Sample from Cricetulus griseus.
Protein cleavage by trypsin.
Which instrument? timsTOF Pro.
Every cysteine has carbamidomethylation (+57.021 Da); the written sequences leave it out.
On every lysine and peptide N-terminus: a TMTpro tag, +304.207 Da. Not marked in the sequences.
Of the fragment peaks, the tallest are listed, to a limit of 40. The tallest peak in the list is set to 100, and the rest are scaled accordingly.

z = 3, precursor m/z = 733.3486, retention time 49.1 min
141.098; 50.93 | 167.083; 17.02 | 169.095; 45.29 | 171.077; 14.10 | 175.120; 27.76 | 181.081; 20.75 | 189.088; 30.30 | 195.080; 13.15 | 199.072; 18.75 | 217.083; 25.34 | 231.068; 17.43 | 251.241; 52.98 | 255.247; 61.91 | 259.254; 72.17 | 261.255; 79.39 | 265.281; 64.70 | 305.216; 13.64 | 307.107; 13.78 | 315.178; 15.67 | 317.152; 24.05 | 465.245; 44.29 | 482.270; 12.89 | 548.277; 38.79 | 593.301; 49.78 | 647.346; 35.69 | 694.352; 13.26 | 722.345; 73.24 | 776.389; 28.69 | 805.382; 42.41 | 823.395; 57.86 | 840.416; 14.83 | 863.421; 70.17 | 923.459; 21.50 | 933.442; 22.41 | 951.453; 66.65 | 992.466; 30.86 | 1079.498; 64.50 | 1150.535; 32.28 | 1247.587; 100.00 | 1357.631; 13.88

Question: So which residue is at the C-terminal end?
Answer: Arginine, i.e. R.

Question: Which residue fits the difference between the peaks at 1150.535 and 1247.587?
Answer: Spacing 97.052 -> proline (P), residue mass 97.053.

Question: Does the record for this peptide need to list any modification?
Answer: No modification to report.

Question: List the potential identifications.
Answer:
- CQETQPASESEVSASQR, secure, 99%

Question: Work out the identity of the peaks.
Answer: 1247.59 y12, 722.35 b3, 863.42 y8, 951.45 b5, 1079.50 y10, 823.40 b4, 593.30 b2, 465.25 b1, 805.38 b4-H2O, 548.28 y5, 647.35 y6, 1150.54 y11, 992.47 y9, 189.09 internal SE-CO, 776.39 y7, 175.12 y1, 217.08 internal SE, 933.44 b5-H2O, 923.46 a5, 199.07 internal SE-H2O, 1357.63 y13-H2O, 305.22 cleaved tag, 694.35 a3

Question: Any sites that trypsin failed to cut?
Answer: None were missed.

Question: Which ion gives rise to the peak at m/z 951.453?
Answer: m/z 951.453, ion b5, the first 5 residues (CQETQ), charge 1+.